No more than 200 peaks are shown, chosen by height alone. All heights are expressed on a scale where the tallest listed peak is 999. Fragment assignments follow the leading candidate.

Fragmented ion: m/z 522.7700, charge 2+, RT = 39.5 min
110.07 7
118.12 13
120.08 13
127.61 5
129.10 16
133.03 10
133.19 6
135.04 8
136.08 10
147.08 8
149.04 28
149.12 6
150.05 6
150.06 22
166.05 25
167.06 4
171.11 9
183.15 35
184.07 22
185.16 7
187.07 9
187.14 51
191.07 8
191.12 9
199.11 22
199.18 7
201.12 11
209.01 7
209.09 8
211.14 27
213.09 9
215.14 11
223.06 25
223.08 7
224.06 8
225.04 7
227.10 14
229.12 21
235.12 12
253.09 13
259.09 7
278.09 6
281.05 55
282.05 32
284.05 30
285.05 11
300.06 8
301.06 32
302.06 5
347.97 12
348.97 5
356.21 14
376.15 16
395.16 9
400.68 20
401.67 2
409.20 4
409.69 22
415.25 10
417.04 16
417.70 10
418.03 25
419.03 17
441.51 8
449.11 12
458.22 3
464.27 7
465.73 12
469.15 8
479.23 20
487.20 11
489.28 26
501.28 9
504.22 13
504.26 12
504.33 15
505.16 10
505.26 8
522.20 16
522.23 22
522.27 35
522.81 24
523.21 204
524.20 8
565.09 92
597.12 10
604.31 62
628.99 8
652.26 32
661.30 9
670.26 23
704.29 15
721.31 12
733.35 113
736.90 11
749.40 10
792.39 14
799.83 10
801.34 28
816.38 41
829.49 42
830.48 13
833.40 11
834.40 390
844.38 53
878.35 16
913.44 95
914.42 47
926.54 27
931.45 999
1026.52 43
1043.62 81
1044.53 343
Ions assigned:
ion	m/z
y4	489.28
y5 +D	604.31
y6 +E	733.35
y7 +T	834.40
y7²⁺	417.70
y8 +P	931.45
b2 +LP	211.14
b8	913.44
y2-NH3	229.12
y7-H2O	816.38
y8-NH3	914.42
a2	183.15
parent	1044.53
internal PT-CO	171.11
internal PT	199.11
Peptide matches:
1. LPTEDRSNL (99%)
Theoretical neutral mass: 1043.5247 Da | Bond coverage: 6 of 8 | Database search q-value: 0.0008 | Protein: Geranylgeranyl transferase type-1 subunit beta (PGGT1B, P53609) | Position in protein: 82-90 | Taxon: Homo sapiens | Neutral mass: 1043.525 Da

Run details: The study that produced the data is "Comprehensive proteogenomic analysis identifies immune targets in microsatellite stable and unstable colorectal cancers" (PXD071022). Species sampled: Homo sapiens. The sample: material: primary tumor tissue (rectum); clinical group: rectum adenocarcinoma; extract: HLA class I peptides (W6/32 immunoprecipitation). The peptides were analyzed without enzymatic digestion. Measurements were performed with Orbitrap Ascend as the instrument.